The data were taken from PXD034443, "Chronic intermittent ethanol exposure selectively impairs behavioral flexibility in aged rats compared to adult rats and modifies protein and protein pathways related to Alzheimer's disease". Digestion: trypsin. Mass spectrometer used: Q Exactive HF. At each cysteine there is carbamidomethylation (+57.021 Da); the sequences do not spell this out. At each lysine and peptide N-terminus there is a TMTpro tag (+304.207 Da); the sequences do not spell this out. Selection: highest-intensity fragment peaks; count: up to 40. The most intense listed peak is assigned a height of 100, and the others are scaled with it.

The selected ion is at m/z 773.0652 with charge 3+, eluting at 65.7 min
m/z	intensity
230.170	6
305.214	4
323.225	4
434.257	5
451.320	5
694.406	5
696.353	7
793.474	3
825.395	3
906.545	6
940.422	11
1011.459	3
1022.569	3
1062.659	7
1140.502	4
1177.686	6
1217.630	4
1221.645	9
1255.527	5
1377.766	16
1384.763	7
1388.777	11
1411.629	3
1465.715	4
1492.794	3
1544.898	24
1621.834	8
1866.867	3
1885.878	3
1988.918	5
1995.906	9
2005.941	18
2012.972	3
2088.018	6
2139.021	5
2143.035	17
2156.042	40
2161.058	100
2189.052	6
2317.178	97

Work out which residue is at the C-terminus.
Residue: lysine (K).

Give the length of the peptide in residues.
Number of residues: 14.

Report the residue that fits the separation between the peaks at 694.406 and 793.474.
The residue matching the gap of 99.068 is valine (V), residue mass 99.068.

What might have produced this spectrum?
EFDEDAEDRLVNEK [99%]

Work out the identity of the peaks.
tag ion = 305.214 | b(1) = 434.257 | y(1) = 451.320 | y(3) = 694.406 | b(3) = 696.353 | y(4) = 793.474 | b(4) = 825.395 | b(5) = 940.422 | b(6) = 1011.459 | y(6) = 1062.659 | b(7) = 1140.502 | y(7) = 1177.686 | b(8) = 1255.527 | y(9) = 1377.766 | b(9) = 1411.629 | y(10) = 1492.794 | y(11) = 1621.834 | b(13) = 1866.867 | precursor = 2317.178

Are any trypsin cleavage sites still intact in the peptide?
1 (after R9).